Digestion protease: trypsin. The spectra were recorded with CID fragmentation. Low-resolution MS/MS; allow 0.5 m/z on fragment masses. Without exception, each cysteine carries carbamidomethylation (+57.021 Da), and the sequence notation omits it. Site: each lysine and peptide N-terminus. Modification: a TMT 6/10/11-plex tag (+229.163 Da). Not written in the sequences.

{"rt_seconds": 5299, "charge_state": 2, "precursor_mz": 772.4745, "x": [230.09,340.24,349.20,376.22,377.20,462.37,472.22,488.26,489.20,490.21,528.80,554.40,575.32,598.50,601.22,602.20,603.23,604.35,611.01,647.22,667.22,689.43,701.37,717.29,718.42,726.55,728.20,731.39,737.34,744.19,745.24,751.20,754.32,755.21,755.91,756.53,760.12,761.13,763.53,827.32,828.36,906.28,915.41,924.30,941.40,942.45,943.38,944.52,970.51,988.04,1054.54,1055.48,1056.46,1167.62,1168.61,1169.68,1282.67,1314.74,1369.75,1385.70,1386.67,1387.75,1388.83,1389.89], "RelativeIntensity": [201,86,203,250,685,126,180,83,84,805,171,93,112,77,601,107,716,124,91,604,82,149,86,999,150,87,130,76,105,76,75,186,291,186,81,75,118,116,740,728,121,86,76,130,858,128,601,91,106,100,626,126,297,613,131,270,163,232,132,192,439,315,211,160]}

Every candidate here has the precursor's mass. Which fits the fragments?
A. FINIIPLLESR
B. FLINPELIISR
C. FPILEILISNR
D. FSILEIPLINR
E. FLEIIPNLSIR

FLINPELIISR, choice B. Looking at matched b and y ions, we get 9 for A, 15 for B, 9 for C, 3 for D and 10 for E.

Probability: 99%
Peak labels:
| m/z | ion |
|---|---|
| 717.29 | b4 |
| 941.40 | y8 |
| 490.21 | b2 |
| 763.53 | prec-H2O^2 |
| 827.32 | y7 |
| 603.23 | b3 |
| 377.20 | b1 |
| 1054.54 | y9 |
| 1167.62 | y10 |
| 601.22 | y5 |
| 943.38 | b6 |
| 1056.46 | b7 |
| 1169.68 | b8 |
| 349.20 | a1 |
| 472.22 | b2-H2O |
| 1282.67 | b9 |
| 718.42 | b4 M+1 |
| 1369.75 | b10 |
| 1168.61 | y10 M+1 |
| 942.45 | y8 M+1 |
| 1055.48 | y9 M+1 |
| 604.35 | b3 M+1 |
| 828.36 | y7 M+1 |
| 575.32 | a3 |
| 602.20 | y5 M+1 |
| 944.52 | b6 M+1 |
| 488.26 | y4 |
| 915.41 | a6 |